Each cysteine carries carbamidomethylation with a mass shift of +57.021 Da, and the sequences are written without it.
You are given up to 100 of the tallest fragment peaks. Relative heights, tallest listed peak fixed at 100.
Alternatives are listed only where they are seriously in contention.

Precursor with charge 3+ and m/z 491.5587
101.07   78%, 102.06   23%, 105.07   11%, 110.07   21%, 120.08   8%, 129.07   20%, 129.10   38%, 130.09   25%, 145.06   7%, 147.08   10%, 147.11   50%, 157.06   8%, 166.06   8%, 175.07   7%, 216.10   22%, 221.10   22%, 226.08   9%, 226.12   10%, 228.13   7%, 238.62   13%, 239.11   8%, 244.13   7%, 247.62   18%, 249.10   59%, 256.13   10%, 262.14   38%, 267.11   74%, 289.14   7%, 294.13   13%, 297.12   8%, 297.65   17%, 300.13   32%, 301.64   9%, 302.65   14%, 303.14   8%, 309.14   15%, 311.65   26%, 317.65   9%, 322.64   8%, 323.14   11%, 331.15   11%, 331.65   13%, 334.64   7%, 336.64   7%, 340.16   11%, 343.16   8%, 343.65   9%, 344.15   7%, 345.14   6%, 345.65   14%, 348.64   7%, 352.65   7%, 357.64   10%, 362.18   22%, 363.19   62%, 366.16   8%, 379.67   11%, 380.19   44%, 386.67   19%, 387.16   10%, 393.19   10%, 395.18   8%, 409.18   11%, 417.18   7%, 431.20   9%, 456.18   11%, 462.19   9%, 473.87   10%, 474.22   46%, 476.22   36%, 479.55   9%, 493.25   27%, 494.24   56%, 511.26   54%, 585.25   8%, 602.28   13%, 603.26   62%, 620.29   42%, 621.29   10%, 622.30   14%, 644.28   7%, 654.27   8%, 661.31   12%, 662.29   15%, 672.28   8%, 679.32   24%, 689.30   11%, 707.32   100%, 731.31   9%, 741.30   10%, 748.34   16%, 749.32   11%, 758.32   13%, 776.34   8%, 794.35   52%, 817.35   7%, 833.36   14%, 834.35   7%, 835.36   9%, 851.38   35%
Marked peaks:
147.11,y(1) +K
262.14,y(2) +D
363.19,y(3) +T
620.29,y(5) +QE
707.32,y(6) +S
794.35,y(7) +S
851.38,y(8) +G
267.11,b(2) +EH
380.19,b(3) +L
494.24,b(4) +N
247.62,b(4)^2
622.30,b(5) +Q
311.65,b(5)^2
679.32,b(6) +G
340.16,b(6)^2
129.10,y(1)-H2O
130.09,y(1)-NH3
244.13,y(2)-H2O
474.22,y(4)-H2O
602.28,y(5)-H2O
603.26,y(5)-NH3
301.64,y(5)-H2O^2
345.65,y(6)-NH3^2
776.34,y(7)-H2O
833.36,y(8)-H2O
834.35,y(8)-NH3
417.18,y(8)-H2O^2
249.10,b(2)-H2O
362.18,b(3)-H2O
476.22,b(4)-H2O
238.62,b(4)-H2O^2
302.65,b(5)-H2O^2
303.14,b(5)-NH3^2
661.31,b(6)-H2O
662.29,b(6)-NH3
331.15,b(6)-H2O^2
331.65,b(6)-NH3^2
748.34,b(7)-H2O
749.32,b(7)-NH3
835.36,b(8)-H2O
102.06,a(1)
239.11,a(2)
145.06,int(GS)
147.08,int(SS-CO)
157.06,int(SS-H2O)
175.07,int(SS)
216.10,int(SQ)
228.13,int(LN)
300.13,int(NQG)
345.14,int(SQE)
387.16,int(NQGS)
101.07,Imm-Q
110.07,Imm-H
Putative peptide: EHLNQGSSQETDK
Probability correct: 99%
Alternatives: none in contention
Molecular formula: C58H93N19O26; Precursor error: +0.2 ppm; Intensity explained: 72%; Backbone bonds with an ion: 10 of 12; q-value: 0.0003; Protein match: Secretogranin-2 (SCG2, P13521); Precursor neutral mass: 1471.654 Da; Order taken from the database: E1-H2, Q9-E10

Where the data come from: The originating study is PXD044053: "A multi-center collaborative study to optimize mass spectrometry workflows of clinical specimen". The sample material stems from Homo sapiens. Proteolysis: trypsin. Peptide fragmentation: HCD.